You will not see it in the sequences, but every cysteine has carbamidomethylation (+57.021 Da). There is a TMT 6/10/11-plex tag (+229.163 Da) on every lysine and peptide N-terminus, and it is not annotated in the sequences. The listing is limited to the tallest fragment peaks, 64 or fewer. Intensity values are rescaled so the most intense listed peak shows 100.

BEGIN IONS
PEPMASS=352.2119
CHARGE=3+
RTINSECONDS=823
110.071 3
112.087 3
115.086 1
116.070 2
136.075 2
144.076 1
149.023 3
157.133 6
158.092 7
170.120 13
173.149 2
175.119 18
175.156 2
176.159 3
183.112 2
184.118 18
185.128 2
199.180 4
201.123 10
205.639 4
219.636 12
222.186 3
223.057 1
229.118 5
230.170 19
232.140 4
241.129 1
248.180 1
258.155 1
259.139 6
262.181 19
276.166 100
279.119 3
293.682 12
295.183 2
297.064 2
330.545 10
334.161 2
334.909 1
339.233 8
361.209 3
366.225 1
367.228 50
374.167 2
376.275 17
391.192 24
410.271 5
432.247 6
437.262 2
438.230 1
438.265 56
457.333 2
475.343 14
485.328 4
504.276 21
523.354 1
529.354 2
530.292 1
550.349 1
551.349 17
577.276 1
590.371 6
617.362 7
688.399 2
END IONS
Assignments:
175.119: y1 +R
276.166: y2 +T
391.192: y3 +D
504.276: y4 +I
617.362: y5 +L
688.399: y6 +A
367.228: b1 +H
184.118: b1^2
438.265: b2 +A
219.636: b2^2
551.349: b3 +L
158.092: y1-NH3
258.155: y2-H2O
259.139: y2-NH3
374.167: y3-NH3
339.233: a1
410.271: a2
523.354: a3
157.133: internal-AL-CO
185.128: internal-AL
201.123: internal-ID-CO
229.118: internal-ID
110.071: imm. H
112.087: imm. R-NH3
230.170: tag ion
Best candidate: HALIDTR [very strong]
Molecular formula: C43[13C]4H80N13[15N]O13
Theoretical neutral mass: 1053.6134 Da
Precursor error: +0.5 ppm
Intensity explained: 71%
Cleavages seen: 6 of 6
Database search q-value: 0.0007
Measured neutral mass: 1053.614 Da
Order not shown by the fragments: none

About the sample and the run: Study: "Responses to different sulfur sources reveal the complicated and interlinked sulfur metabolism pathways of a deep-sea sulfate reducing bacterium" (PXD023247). Sample species: Oceanidesulfovibrio marinus. Sample details: run type: fraction series; strain: CS1; material: cells. Protease used: trypsin. The measurements used Q Exactive Plus as the mass spectrometer and HCD for fragmentation.